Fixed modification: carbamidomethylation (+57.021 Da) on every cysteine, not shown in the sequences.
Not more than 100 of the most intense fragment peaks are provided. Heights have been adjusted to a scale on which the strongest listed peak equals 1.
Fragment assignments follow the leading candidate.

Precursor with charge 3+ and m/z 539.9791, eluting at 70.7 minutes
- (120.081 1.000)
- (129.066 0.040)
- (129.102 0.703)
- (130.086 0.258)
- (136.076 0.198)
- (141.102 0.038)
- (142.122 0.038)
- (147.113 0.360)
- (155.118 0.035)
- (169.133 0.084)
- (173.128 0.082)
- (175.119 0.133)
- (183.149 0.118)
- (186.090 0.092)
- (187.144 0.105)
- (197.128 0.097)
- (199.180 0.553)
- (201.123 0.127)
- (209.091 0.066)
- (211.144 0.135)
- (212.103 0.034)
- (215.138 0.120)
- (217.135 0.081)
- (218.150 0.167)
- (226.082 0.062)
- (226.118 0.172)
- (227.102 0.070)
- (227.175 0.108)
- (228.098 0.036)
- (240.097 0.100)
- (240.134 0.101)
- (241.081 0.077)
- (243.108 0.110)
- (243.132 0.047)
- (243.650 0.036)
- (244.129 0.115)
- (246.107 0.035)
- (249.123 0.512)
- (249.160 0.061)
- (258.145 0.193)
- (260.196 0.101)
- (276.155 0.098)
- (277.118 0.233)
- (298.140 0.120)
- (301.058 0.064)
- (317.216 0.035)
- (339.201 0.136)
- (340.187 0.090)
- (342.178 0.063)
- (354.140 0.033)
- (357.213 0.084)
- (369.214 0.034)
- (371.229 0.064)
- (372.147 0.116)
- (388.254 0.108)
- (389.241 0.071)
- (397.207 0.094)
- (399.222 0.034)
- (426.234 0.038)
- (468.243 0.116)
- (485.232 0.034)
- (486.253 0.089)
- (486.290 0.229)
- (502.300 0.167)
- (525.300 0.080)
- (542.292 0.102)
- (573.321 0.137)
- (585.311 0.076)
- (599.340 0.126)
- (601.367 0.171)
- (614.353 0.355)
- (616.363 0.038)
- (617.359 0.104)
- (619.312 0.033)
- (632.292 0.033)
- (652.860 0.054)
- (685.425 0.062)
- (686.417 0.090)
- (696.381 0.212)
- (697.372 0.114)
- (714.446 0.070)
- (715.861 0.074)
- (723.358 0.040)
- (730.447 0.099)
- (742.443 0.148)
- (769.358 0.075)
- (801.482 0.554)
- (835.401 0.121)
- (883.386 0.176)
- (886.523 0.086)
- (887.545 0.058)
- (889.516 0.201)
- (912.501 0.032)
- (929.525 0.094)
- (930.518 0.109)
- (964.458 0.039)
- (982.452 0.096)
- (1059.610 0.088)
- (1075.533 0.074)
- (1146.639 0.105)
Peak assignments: {"147.113": "y1 +K", "218.150": "y2 +A", "317.216": "y3 +V", "388.254": "y4 +A", "614.353": "y6 +PE", "742.443": "y7 +K", "889.516": "y8 +F", "1059.610": "y10 +GL", "1146.639": "y11 +S", "652.860": "y13²⁺ +GT", "696.381": "y14²⁺ +S", "227.175": "b2 +LI", "371.229": "b4 +SG", "129.102": "y1-H2O", "130.086": "y1-NH3", "201.123": "y2-NH3", "199.180": "a2", "228.098": "internal SGT-H2O", "240.134": "internal ISG-H2O", "246.107": "internal SGT", "258.145": "internal ISG", "298.140": "internal PEA", "397.207": "internal PEAV", "426.234": "internal KPEA", "468.243": "internal PEAVA", "120.081": "immonium F"}
Sequence: LISGTSGLFKPEAVAK
ID confidence: very high, 99%
Modified residues: none
Theoretical neutral mass: 1616.9138 Da
Matched intensity: 42%
From protein: 3-dehydrosphinganine reductase (MEDL_9313, A0A8S3QGA2)
Position in protein: 222-237
Species: Mytilus edulis
Precursor neutral mass: 1616.915 Da
Order not shown by the fragments: G7-L8, P11-E12

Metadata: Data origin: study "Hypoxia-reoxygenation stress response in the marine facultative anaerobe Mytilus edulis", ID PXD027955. Sample from Mytilus edulis. Recorded for this sample: material: digestive gland mitochondria; extract: phosphoprotein enrichment; treatment: hypoxia-reoxygenation (10 min anoxia, 15 min reoxygenation). Digestion of the proteins employed trypsin. Mass spectrometer used: Q Exactive.